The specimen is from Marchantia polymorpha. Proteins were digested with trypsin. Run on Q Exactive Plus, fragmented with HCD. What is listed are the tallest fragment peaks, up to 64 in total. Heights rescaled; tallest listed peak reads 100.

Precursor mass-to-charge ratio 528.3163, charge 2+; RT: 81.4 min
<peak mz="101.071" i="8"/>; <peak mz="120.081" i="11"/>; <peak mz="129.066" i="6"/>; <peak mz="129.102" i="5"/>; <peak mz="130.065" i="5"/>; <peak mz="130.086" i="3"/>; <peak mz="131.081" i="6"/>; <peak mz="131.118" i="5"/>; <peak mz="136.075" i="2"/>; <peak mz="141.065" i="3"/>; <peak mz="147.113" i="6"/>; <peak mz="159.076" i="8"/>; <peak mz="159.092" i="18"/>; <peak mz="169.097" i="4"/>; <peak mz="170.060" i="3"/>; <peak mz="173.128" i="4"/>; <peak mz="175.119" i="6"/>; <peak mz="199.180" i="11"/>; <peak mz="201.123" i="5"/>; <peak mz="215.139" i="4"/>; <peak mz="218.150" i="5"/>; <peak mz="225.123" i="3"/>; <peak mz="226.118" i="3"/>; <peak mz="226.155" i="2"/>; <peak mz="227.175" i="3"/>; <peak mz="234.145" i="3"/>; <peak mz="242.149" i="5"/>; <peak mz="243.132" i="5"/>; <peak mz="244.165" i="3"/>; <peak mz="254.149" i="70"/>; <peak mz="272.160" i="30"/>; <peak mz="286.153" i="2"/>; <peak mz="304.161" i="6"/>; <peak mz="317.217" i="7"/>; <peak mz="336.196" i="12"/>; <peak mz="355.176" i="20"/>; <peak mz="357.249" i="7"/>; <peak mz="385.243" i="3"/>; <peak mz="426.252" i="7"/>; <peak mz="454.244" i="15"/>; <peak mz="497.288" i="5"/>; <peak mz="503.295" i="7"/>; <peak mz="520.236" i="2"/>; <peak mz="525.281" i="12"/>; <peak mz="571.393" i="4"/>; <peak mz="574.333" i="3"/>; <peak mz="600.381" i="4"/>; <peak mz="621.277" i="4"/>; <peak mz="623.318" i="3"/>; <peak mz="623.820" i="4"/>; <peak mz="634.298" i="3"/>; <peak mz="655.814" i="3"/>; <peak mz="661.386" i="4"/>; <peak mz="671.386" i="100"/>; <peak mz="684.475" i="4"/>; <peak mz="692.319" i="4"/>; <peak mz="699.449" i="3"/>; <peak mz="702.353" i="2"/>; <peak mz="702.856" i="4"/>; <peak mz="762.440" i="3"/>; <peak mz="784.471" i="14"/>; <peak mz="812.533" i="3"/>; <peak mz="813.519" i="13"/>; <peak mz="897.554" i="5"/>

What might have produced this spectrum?
- ASLIPAWVAK 0.99

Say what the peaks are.
y6 (671.386); b3-H2O (254.149); b3 (272.160); internal PAW (355.176); immonium W (159.092); internal PAWV (454.244); y7 (784.471); y6^2 (336.196); internal PAWVA (525.281); internal LI-CO (199.180); b2 (159.076); y4 (503.295); y3 (317.217); a4 (357.249); y1 (147.113); a2 (131.081); y2-NH3 (201.123); y1-H2O (129.102); y8 (897.554); y2 (218.150); internal PA (169.097); y5 (574.333); y1-NH3 (130.086); b4 (385.243); internal LI (227.175); b2-H2O (141.065); a3 (244.165); internal WV (286.153)

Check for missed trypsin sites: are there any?
No missed cleavages.

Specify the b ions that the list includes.
b2, b3 and b4.

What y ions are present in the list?
y1, y2, y3, y4, y5, y6, y7 and y8.

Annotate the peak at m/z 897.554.
m/z 897.554 = y8; the last 8 residues (LIPAWVAK), charge 1+.